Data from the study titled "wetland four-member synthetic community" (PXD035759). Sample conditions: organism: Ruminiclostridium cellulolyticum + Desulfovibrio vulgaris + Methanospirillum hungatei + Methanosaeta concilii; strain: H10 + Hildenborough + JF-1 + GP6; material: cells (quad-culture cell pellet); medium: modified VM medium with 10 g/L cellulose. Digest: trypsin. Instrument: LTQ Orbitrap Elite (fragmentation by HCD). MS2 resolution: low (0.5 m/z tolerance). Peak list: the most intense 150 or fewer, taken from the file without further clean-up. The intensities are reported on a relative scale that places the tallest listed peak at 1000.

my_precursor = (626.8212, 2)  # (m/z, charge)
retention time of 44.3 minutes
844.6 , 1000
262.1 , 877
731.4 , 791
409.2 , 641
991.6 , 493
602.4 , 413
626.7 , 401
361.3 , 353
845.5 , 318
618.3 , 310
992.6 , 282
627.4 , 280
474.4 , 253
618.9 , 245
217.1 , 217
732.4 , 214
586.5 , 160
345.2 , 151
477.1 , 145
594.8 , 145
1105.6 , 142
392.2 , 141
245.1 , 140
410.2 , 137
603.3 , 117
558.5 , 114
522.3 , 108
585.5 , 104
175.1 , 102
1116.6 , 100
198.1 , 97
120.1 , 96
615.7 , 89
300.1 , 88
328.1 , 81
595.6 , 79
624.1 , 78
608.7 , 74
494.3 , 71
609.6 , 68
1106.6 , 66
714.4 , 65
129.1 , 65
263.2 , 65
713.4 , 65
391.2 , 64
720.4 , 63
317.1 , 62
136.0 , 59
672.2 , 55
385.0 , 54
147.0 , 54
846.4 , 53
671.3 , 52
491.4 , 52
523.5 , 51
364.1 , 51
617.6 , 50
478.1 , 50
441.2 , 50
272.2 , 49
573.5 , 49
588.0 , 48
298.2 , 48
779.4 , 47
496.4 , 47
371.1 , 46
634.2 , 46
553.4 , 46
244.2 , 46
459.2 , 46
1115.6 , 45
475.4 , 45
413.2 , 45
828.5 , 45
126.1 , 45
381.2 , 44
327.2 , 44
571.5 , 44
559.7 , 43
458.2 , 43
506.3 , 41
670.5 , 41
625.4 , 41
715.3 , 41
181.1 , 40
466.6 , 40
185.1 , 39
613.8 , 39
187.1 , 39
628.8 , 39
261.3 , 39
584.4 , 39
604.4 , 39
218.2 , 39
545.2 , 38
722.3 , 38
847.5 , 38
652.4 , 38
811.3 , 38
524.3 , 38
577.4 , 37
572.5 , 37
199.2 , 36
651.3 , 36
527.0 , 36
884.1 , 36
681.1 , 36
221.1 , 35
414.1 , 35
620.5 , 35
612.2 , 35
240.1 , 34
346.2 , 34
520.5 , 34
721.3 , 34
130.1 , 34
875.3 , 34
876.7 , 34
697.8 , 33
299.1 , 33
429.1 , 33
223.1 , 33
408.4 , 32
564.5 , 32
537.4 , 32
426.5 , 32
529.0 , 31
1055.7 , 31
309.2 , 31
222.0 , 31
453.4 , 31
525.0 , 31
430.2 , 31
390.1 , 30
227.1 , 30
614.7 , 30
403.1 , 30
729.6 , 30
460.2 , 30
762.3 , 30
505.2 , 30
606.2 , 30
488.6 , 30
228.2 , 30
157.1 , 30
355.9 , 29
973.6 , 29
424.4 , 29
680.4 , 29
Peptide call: M(+15.99)NFLEQIVSR, 99%
Mods: oxidation on M1; Chemical formula: C54H89N15O17S; Calculated monoisotopic mass: 1251.6282 Da; Error: -0.2 ppm; Matched intensity: 52%; From protein: Phosphate acetyltransferase (Ccel_2137, B8I448); Position in protein: 1-10; Taxon: Ruminiclostridium cellulolyticum; Measured neutral mass: 1251.628 Da
Peak annotations:
844.6 → y7
262.1 → b2 or y2
731.4 → y6
409.2 → b3
991.6 → y8
602.4 → y5
361.3 → y3
845.5 → y7 isotope
618.3 → precursor-H2O++
992.6 → y8 isotope
474.4 → y4
732.4 → y6 isotope
1105.6 → y9
392.2 → b3-NH3
245.1 → b2-NH3
410.2 → b3 isotope
603.3 → y5 isotope
522.3 → b4
175.1 → y1
494.3 → a4
1106.6 → y9 isotope
714.4 → y6-NH3
391.2 → b3-H2O
779.4 → b6
475.4 → y4 isotope
381.2 → a3
584.4 → y5-H2O
651.3 → b5
762.3 → b6-NH3
505.2 → b4-NH3